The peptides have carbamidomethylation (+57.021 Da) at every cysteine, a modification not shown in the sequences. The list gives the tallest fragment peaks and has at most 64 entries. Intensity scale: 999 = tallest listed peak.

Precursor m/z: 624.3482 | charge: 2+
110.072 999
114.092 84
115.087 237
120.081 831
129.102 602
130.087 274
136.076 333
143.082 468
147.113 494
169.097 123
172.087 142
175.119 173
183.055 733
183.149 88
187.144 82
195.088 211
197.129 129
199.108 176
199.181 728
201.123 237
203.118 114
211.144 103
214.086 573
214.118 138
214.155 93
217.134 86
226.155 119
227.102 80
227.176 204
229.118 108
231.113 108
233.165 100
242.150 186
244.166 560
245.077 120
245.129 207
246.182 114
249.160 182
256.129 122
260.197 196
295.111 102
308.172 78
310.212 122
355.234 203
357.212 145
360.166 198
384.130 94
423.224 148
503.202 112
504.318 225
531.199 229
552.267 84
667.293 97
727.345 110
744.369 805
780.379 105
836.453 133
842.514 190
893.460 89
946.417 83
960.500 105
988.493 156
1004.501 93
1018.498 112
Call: no confident match
Neutral mass: 1246.682 Da

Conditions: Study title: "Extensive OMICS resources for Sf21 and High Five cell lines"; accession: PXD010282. The study covers Spodoptera frugiperda and Trichoplusia ni. Sample details: strain: Sf21; material: cells; extract: tryptic peptides, high pH reversed-phase prefractionated; method: MaxQuant Andromeda peak list, HCD FTMS. Protein cleavage by trypsin. These are deconvoluted peaks, so an ion of higher charge, the precursor included, can appear at its 1+ m/z.